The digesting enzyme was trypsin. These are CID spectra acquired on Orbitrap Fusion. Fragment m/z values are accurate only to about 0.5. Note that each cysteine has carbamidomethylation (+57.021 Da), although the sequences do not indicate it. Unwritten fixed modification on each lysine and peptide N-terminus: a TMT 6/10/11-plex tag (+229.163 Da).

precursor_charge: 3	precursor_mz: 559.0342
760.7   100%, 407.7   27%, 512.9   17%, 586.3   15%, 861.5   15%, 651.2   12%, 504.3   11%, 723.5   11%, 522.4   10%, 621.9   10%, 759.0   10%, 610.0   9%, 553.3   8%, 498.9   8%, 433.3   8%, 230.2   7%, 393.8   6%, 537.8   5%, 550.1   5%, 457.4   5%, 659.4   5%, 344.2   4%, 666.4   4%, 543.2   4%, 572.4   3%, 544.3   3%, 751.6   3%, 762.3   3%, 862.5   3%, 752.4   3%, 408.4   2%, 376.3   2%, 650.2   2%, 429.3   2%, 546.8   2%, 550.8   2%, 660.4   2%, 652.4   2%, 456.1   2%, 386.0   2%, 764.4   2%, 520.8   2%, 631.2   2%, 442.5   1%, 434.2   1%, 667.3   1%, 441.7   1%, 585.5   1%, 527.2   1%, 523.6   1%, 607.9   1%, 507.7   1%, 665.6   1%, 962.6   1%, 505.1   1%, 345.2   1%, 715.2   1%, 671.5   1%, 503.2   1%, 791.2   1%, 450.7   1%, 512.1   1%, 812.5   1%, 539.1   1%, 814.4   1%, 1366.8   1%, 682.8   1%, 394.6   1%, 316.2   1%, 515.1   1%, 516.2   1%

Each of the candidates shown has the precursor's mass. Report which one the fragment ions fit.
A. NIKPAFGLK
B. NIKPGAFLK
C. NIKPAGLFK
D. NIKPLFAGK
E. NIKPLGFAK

D. Count of matched b and y ions: 12 for A, 12 for B, 13 for C, 17 for D and 13 for E.

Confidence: 99%
Marked peaks:
407.7 b3^2
512.9 b5^2
586.3 b6^2
861.5 y6
651.2 y4
504.3 y3
621.9 b7^2
610.0 y7^2
553.3 parent-18^3
433.3 y2
457.4 b2
344.2 b1
666.4 y8^2
862.5 y6 13C
376.3 y1
429.3 a2
652.4 y4 13C
434.2 y2 13C
505.1 y3 13C